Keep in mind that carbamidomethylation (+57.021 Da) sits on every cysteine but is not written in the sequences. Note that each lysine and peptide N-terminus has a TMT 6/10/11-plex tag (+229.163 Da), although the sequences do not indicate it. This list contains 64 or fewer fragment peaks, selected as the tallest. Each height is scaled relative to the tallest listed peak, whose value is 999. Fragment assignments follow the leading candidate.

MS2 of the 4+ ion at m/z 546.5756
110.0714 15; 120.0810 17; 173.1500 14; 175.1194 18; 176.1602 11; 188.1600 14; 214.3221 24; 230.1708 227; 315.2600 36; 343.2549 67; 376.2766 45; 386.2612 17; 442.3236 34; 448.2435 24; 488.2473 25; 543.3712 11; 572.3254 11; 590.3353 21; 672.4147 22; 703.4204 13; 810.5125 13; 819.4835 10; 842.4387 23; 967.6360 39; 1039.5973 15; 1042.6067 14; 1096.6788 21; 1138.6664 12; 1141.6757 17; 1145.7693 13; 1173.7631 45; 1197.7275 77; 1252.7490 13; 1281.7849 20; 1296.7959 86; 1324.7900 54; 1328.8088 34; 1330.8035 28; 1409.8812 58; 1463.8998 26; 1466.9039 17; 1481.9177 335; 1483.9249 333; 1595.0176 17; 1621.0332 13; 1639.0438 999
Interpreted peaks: 175.1194 = y1+ | 488.2473 = y4+ | 842.4387 = y8+ | 590.3353 = b4+ | 703.4204 = b5+ | 1173.7631 = b7+ | 572.3254 = b4-H2O+ | 1145.7693 = a7+ | 230.1708 = intact tag
First choice: TASTLLKPAPSGLPSER
Probability: 90%
Competing matches: nothing close
Formula: C91[13C]8H169N23[15N]2O29
Monoisotopic mass: 2182.2727 Da
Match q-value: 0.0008
Protein: Integrator complex subunit 1 (INTS1, Q8N201)
Protein positions: 41-57
Species: Homo sapiens

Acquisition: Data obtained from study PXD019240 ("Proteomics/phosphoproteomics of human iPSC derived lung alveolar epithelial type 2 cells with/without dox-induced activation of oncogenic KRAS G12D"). organism=Homo sapiens. Sample details: strain: iPSC line with NKX2-1 GFP and SFTPC tdTomato reporters; material: iPSC-derived alveolar epithelial type 2 cells; genotype: doxycycline-inducible KRAS G12D in AAVS1; extract: whole proteome; tmt mix: doxycycline vs vehicle. The protease here was trypsin. Recorded on Q Exactive HF-X. The peak lists were processed by MaxQuant, which moves fragments of known charge to their 1+ m/z.